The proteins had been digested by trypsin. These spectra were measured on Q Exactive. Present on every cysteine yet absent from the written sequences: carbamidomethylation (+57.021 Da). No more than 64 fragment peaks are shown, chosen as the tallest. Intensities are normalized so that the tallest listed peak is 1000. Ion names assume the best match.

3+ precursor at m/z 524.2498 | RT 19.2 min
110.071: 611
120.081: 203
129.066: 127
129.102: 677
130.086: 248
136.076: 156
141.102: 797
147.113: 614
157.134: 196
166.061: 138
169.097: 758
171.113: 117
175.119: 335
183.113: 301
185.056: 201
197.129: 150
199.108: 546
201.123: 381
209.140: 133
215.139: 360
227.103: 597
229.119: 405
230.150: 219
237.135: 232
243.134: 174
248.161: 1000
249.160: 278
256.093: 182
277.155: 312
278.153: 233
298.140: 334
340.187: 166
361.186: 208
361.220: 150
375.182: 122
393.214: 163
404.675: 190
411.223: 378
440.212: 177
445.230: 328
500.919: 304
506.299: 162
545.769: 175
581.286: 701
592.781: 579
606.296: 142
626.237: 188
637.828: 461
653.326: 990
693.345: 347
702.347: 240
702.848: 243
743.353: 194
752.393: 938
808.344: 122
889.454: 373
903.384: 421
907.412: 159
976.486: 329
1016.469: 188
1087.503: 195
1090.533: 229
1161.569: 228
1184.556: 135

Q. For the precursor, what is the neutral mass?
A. 1569.728 Da; that is (m/z − 1.00728) times 3.

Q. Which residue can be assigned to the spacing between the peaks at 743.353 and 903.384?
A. The step is 160.031; cysteine (C) with carbamidomethylation has residue mass 160.031 and matches it.

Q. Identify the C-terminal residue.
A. Lysine, i.e. K.

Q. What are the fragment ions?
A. 147.113 [y1] | 278.153 [y2] | 606.296 [y5] | 743.353 [y6] | 903.384 [y7] | 1016.469 [y8] | 1087.503 [y9] | 1184.556 [y10] | 592.781 [y10^2] | 229.119 [b2] | 129.102 [y1-H2O] | 130.086 [y1-NH3] | 298.140 [b3-H2O] | 201.123 [a2] | 110.071 [immonium H]

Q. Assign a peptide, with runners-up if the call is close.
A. LDSAPAICHDNVMK
Reliability: almost certain
Likely co-fragmented peptide: APEIANSHVEYSVR/3 at m/z 524.60, with 169.097 [b2] | 175.119 [y1] | 361.220 [y3] | 411.223 [b4] | 653.326 [y5] | 752.393 [y6] | 889.454 [y7] | 976.486 [y8] | 1090.533 [y9] | 1161.569 [y10]